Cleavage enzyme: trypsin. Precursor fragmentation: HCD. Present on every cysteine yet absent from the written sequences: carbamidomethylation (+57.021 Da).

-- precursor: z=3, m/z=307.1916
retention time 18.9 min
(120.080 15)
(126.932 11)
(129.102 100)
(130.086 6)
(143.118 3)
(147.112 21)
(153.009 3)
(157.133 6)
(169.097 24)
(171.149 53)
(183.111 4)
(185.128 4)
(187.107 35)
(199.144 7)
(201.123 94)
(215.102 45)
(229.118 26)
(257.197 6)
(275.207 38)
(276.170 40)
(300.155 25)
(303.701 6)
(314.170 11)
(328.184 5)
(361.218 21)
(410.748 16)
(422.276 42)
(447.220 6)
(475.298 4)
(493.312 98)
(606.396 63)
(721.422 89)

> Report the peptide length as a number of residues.
It contains 8 residues.

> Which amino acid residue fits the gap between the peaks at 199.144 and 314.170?
It works out to 115.026, which fits aspartate (D) (residue mass 115.027).

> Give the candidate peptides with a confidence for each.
{"VVDLAFKK": "99%"}

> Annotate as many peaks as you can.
{"120.080": "Imm-F", "129.102": "y1-H2O+", "130.086": "y1-NH3+", "147.112": "y1+", "157.133": "int LA-CO", "171.149": "a2+", "185.128": "int LA", "187.107": "int VD-CO", "199.144": "b2+", "201.123": "int DL-CO", "215.102": "int VD", "229.118": "int DL", "257.197": "y2-H2O+", "275.207": "y2+", "276.170": "int FK", "300.155": "int DLA", "303.701": "y5++", "314.170": "b3+", "328.184": "int VDL", "361.218": "y6++", "410.748": "y7++", "422.276": "y3+", "447.220": "int DLAF", "475.298": "y4-H2O+", "493.312": "y4+", "606.396": "y5+", "721.422": "y6+"}

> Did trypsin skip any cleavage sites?
Missed sites: 1, after K7.

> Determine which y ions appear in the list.
y1, y2, y3, y4, y5, y6 and y7.

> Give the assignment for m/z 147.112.
m/z 147.112 corresponds to y1+, i.e. the last residue (K), charge 1+.